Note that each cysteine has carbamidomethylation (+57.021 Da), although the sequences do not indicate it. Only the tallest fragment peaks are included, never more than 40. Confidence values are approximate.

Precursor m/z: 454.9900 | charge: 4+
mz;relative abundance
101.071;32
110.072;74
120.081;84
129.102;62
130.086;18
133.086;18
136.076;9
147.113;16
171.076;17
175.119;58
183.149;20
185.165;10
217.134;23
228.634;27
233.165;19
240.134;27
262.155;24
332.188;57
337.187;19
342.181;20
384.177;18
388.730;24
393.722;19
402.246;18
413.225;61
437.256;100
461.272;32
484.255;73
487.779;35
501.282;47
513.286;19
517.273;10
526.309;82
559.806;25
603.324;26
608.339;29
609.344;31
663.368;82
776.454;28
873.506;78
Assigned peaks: 175.119 y1 +R; 413.225 y3 +TH; 526.309 y4 +L; 663.368 y5 +H; 332.188 y5++; 776.454 y6 +L; 388.730 y6++; 873.506 y7 +P; 437.256 y7++; 487.779 y8++ +T; 559.806 y10++ +GS; 603.324 y11++ +S; 240.134 b2 +[Gln->pyro-Glu]-QK; 337.187 b3 +P; 484.255 b4 +F; 501.282 internal KPFQ; 101.071 imm Q; 110.072 imm H; 120.081 imm F
Possible identities:
* [Gln->pyro-Glu]-QKPFQSGSTPLHLTHR 0.90
Modifications: cyclisation to pyroglutamate on the N-terminus | Formula: C81H125N25O23 | Precursor error: -3.9 ppm | Intensity explained: 69% | Source protein: WD repeat and HMG-box DNA-binding protein 1 (WDHD1, O75717) | Protein positions: 430-445 | Taxon: Homo sapiens | Observed mass: 1815.931 Da

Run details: organism=Homo sapiens. Conditions of this sample: strain: HEK293; material: cells; fraction: 07. Proteins were cut into peptides with trypsin. The spectra were recorded with HCD fragmentation.